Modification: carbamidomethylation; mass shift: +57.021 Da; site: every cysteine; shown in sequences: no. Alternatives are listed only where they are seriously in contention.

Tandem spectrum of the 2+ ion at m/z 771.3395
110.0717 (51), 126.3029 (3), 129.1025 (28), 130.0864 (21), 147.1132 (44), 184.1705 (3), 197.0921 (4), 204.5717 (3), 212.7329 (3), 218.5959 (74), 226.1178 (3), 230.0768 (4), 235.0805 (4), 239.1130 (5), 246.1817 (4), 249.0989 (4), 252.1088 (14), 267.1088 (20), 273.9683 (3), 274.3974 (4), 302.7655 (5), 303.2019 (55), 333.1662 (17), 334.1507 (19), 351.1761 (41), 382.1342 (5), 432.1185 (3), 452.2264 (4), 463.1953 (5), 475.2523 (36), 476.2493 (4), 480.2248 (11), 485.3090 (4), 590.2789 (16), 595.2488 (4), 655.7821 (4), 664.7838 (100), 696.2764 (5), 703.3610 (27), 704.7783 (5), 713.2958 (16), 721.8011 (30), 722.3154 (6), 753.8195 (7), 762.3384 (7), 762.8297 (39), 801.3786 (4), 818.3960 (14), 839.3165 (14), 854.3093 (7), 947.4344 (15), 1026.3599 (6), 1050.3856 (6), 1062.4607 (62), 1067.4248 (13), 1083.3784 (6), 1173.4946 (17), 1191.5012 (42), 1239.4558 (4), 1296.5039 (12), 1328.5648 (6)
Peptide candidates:
- VNHEDEDLDGDGVK - 99%
Formula: C62H96N18O28 | Calculated mass: 1540.6641 Da | Bonds covered: 12 of 13 | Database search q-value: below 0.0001 | Precursor neutral mass: 1540.664 Da | Residues whose order the peaks leave open: G10-D11
What each peak is:
110.0717 51 immonium H
126.3029 3 unassigned
129.1025 28 y1-18
130.0864 21 y1-17
147.1132 44 y1
184.1705 3 unassigned
197.0921 4 b2-17
204.5717 3 unassigned
212.7329 3 unassigned
218.5959 74 unassigned
226.1178 3 unassigned
230.0768 4 internal GDG
235.0805 4 unassigned
239.1130 5 internal HE-28
246.1817 4 y2
249.0989 4 internal HE-18
252.1088 14 internal NH
267.1088 20 internal HE
273.9683 3 unassigned
274.3974 4 unassigned
302.7655 5 unassigned
303.2019 55 y3
333.1662 17 b3-18
334.1507 19 b3-17
351.1761 41 b3
382.1342 5 internal HED
432.1185 3 unassigned
452.2264 4 a4
463.1953 5 b4-17
475.2523 36 y5
476.2493 4 unassigned
480.2248 11 b4
485.3090 4 unassigned
590.2789 16 y6
595.2488 4 b5
655.7821 4 y12-18^2
664.7838 100 y12^2
696.2764 5 unassigned
703.3610 27 y7
704.7783 5 unassigned
713.2958 16 y13-17^2
721.8011 30 y13^2
722.3154 6 unassigned
753.8195 7 unassigned
762.3384 7 p-18^2
762.8297 39 p-17^2
801.3786 4 unassigned
818.3960 14 y8
839.3165 14 b7
854.3093 7 unassigned
947.4344 15 y9
1026.3599 6 unassigned
1050.3856 6 unassigned
1062.4607 62 y10
1067.4248 13 b9
1083.3784 6 unassigned
1173.4946 17 y11-18
1191.5012 42 y11
1239.4558 4 unassigned
1296.5039 12 b12
1328.5648 6 y12

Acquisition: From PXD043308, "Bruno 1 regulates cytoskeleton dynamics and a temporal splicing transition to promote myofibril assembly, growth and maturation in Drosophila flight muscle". The sample was prepared from Drosophila melanogaster. Sample details: material: flight muscle. The digest was prepared with trypsin. The instrument was Q Exactive HF, and the fragmentation method was HCD.